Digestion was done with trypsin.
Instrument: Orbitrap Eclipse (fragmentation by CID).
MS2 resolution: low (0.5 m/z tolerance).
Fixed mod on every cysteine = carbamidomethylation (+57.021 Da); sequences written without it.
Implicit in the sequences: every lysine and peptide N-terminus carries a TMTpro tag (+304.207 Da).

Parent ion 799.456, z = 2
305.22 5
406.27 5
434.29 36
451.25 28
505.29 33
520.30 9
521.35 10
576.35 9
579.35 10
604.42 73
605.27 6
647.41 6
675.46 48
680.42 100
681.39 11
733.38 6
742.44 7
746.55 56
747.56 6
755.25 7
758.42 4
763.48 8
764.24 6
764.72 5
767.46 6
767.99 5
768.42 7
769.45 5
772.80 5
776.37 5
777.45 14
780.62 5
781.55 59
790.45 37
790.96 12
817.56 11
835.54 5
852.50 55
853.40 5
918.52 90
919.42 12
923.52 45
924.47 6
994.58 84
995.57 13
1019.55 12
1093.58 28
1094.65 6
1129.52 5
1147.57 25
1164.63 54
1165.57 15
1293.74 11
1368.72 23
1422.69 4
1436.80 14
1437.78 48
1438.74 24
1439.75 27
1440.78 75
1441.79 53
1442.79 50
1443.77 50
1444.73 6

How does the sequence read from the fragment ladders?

Precursor m/z = 799.456, charge = 2+, neutral mass = 1596.897 Da.

The y series is read from the C-terminus and starts from water plus a proton (19.018):
y1 451.25: +432.23 = K(+304.21)
y2 579.35: +128.10 = Q
y3 680.42: +101.07 = T
y5 852.50: +172.08 = a gap that may be A + T, or D + G (this step gives no order)
y6 923.52: +71.02 = A
y7 994.58: +71.06 = A
y8 1093.58: +99.00 = V
y9 1164.63: +71.05 = A
Last y ion to MH+: 433.27 = E with the terminal +304.21

The b series goes from the N-terminus, and its starting value is a proton (1.007):
b1 434.29: +433.28 = E with the terminal +304.21
b2 505.29: +71.00 = A
b3 604.42: +99.13 = V
b4 675.46: +71.04 = A
b5 746.55: +71.09 = A
b7 918.52: +171.97 = a gap that may be A + T, or D + G (this step gives no order)
b8 1019.55: +101.03 = T
b9 1147.57: +128.02 = Q
Delta mass, final b ion to full peptide (MH+ minus water): 432.32 = K(+304.21)

Putting the steps together: EAVAA<gap 171.97>TQK. This is not a full sequence.

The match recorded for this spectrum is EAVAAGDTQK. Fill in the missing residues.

- GD: calculated 172.048, observed 171.97
The whole peptide comes to 1596.897 Da, against 1596.897 measured.

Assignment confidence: confident
What each peak is: a1 (406.27), b1 (434.29), y1 (451.25), b2 (505.29), a3 (576.35), y2 (579.35), b3 (604.42), b3 13C (605.27), a4 (647.41), b4 (675.46), y3 (680.42), y3 13C (681.39), b5 (746.55), b5 13C (747.56), y4-H2O (777.45), prec-H2O++ (790.45), y5-NH3 (835.54), y5 (852.50), y5 13C (853.40), b7 (918.52), b7 13C (919.42), y6 (923.52), y6 13C (924.47), y7 (994.58), y7 13C (995.57), b8 (1019.55), y8 (1093.58), y8 13C (1094.65), b9-H2O (1129.52), b9 (1147.57), y9 (1164.63), y9 13C (1165.57)